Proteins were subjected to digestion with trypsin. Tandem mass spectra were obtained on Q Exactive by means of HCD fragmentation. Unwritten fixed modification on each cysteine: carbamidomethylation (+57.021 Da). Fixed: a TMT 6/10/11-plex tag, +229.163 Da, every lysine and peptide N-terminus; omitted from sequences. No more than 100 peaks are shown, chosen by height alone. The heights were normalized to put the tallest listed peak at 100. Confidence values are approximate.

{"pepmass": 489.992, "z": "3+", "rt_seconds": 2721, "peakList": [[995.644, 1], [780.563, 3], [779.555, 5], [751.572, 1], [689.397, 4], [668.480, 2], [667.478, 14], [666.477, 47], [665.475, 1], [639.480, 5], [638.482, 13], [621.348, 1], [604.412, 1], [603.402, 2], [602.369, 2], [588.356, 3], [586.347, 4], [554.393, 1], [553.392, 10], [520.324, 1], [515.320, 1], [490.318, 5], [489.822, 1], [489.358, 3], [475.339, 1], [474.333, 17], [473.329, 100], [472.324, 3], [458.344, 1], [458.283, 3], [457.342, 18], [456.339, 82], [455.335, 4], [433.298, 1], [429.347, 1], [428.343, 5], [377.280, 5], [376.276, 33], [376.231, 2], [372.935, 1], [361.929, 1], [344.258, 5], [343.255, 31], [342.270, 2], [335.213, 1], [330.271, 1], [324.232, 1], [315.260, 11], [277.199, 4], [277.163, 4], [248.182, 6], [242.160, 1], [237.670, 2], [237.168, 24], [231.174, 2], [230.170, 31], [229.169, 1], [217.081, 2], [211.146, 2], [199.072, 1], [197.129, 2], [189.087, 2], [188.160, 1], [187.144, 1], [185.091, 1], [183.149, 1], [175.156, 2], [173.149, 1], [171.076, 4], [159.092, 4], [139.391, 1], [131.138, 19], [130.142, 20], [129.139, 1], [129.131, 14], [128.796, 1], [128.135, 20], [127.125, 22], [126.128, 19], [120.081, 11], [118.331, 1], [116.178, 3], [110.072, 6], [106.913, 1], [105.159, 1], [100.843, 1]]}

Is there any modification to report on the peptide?
No, none to report.

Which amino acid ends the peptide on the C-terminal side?
Lysine, K.

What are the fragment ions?
y1 (376.276) | y2 (473.329) | y2²⁺ (237.168) | y3 (588.356) | y4 (689.397) | b1 (343.255) | b2 (456.339) | b3 (553.392) | b4 (666.477) | b5 (779.555) | b7 (995.644) | a1 (315.260) | a2 (428.343) | a4 (638.482) | int(IP-CO) (183.149) | int(TD-CO) (189.087) | int(TD-H2O) (199.072) | int(IP) (211.146) | int(TD) (217.081) | intact tag (230.170) | reporter (126.128) | reporter (127.125) | reporter (128.135) | reporter (129.131) | reporter (129.139) | reporter (130.142) | reporter (131.138) | intact tag iso1 (231.174) | y2²⁺ iso1 (237.670) | b1 iso1 (344.258) | y1 iso1 (377.280) | a2 iso1 (429.347) | b2 iso1 (457.342) | b2 iso2 (458.344) | y2 iso1 (474.333) | y2 iso2 (475.339) | b3 iso1 (554.393) | a4 iso1 (639.480) | b4 iso1 (667.478) | b4 iso2 (668.480) | b5 iso1 (780.563)

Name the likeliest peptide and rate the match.
IIPLLTDPK (99%)

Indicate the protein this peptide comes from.
Epoxide hydrolase 1 (EPHX1, P07099), residues 160 to 168.

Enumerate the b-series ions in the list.
b1, b2, b3, b4, b5 and b7.

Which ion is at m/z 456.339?
m/z 456.339 is identified as b2, representing the first 2 residues (II), charge 1+.